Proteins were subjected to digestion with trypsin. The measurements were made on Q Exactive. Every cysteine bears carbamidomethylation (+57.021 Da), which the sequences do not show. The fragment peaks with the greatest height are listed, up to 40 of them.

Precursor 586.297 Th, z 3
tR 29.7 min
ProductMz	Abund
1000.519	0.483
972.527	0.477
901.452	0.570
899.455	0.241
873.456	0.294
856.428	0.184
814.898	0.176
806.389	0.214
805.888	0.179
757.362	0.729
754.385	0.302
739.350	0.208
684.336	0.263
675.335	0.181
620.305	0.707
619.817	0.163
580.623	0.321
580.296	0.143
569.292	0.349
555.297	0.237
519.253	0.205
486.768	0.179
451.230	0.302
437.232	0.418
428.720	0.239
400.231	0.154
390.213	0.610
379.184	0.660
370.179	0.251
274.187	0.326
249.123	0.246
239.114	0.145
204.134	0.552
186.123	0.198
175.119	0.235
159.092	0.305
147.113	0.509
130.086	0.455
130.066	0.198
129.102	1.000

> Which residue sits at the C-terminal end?
Lysine, written K.

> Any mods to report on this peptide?
No modifications to list.

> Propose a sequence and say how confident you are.
KDRPEAGFVHTEWGK
Confidence: confident

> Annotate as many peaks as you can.
129.102  y1-H2O+
130.086  y1-NH3+
147.113  y1+
159.092  imm. W
186.123  y2-H2O+
204.134  y2+
239.114  internal-HT
370.179  y6-H2O++
379.184  y6++
390.213  y3+
400.231  b3+
428.720  y7++
451.230  b8++
519.253  y4+
569.292  b10++
580.296  p-H2O+++
580.623  p-NH3+++
619.817  b11++
620.305  y5+
675.335  b12-H2O++
684.336  b12++
739.350  y6-H2O+
754.385  b7+
757.362  y6+
805.888  b14++
806.389  y14-NH3++
814.898  y14++
856.428  y7+
873.456  a8+
901.452  b8+
972.527  a9+
1000.519  b9+

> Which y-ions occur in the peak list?
y1, y2, y3, y4, y5, y6, y7 and y14.

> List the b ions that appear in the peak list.
b3, b7, b8, b9, b10, b11, b12 and b14.